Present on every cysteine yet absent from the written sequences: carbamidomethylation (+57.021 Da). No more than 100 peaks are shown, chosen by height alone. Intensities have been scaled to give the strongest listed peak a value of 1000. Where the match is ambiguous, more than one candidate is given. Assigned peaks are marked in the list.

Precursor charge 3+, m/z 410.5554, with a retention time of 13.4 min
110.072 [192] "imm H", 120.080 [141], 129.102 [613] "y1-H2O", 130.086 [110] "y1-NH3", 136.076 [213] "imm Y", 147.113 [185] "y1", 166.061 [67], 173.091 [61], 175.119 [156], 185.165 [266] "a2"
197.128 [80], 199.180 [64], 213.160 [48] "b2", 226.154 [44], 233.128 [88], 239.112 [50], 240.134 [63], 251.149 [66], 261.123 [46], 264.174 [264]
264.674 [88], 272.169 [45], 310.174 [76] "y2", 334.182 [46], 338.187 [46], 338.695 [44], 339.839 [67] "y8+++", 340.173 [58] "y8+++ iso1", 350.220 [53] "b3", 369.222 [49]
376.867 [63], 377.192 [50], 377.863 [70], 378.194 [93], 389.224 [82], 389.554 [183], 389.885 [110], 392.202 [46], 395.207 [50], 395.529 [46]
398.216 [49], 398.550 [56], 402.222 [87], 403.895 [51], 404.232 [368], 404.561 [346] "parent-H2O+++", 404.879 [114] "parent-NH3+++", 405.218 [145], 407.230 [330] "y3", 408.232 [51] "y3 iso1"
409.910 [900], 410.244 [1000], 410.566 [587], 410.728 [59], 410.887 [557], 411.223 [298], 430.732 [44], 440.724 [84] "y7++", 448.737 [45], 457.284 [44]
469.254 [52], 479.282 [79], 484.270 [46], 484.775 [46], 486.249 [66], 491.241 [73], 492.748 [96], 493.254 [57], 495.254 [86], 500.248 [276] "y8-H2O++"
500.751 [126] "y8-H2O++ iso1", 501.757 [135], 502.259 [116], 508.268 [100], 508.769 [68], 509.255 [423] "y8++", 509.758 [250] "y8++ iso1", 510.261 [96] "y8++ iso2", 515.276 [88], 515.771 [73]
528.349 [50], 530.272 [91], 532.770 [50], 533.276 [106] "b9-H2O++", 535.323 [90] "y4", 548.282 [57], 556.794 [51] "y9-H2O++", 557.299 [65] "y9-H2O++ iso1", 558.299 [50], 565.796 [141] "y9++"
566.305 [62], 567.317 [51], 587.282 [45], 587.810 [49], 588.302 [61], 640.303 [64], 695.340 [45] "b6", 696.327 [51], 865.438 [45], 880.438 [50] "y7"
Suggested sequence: VIHTEDKPYK
Probability: 99%
Chemical formula: C56H88N14O17
Monoisotopic mass: 1228.6452 Da
Mass error: -0.7 ppm
Share of listed intensity explained: 35%
Observed mass: 1228.644 Da

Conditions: The sample: run type: standard. Dissociation method: HCD. Origin: chemical peptide synthesis.